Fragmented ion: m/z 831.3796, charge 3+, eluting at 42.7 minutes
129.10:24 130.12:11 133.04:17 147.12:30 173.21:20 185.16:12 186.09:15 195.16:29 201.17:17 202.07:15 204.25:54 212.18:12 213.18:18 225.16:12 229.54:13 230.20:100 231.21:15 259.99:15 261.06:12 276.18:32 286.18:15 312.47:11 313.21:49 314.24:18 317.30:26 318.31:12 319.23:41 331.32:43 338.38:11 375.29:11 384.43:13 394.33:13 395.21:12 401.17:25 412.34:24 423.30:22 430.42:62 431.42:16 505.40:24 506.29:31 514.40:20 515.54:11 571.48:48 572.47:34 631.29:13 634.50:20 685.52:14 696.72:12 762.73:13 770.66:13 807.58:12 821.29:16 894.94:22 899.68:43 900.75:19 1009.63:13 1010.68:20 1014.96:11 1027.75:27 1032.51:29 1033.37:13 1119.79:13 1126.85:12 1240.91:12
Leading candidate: TQTVC(cam)DFTNGELVQHQEWDGK
Reliability: 0.99
Other candidates: n/a
PTMs: carbamidomethylation on C5; Formula: C106H158N30O38S; Calculated monoisotopic mass: 2491.1074 Da; Precursor mass error: +3.8 ppm; Cleavages seen: 13 of 20
Identified fragments: {"147.12": "y1", "204.25": "y2", "212.18": "b2-H2O", "213.18": "b2-NH3", "230.20": "b2", "313.21": "b3-H2O", "319.23": "y3", "331.32": "b3", "412.34": "b4-H2O", "430.42": "b4", "431.42": "b4 isotope", "505.40": "y4", "514.40": "y8++ or y13+++", "634.50": "y5", "770.66": "y13++", "821.29": "y14++", "899.68": "y7", "900.75": "y7 isotope", "1009.63": "y8-H2O", "1027.75": "y8", "1126.85": "y9"}

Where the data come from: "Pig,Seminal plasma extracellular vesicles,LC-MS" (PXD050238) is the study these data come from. Sample from Sus scrofa domesticus. Experimental condition: strain: Yorkshire; material: seminal plasma extracellular vesicles; extract: ultracentrifugation-isolated vesicles, urea lysis, FASP trypsin digest. The proteins underwent trypsin digestion. The instrument was Orbitrap Fusion, and the fragmentation method was HCD. Fragment masses are of low resolution, good to about 0.5 m/z.